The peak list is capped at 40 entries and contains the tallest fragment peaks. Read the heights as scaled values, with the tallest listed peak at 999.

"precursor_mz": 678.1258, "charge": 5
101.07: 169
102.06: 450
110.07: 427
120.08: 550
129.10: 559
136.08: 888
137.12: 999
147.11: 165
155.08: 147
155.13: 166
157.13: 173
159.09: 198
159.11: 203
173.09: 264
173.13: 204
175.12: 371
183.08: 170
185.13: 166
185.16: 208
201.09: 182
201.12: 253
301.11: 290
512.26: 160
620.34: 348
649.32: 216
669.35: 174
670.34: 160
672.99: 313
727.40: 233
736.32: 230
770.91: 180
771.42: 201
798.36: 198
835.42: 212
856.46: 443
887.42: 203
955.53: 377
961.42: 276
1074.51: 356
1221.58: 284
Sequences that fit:
1. EASSGGGGSSSNFHINVEESVDGQVVSSHKREI (confidence 60%)
Neutral mass: 3385.593 Da
Annotation:
  101.07 imm Q
  102.06 a1
  110.07 imm H
  120.08 imm F
  173.09 a2
  183.08 b2-H2O
  201.09 b2
  301.11 int(DGQ)
  512.26 int(NFHI)
  620.34 y11++
  770.91 y14++
  835.42 y15++
  856.46 y7
  955.53 y8

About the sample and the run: The origin of the sample is Homo sapiens. The sample: material: breast tumour tissue (FFPE) spiked with super-SILAC mix. Fragmentation method: HCD.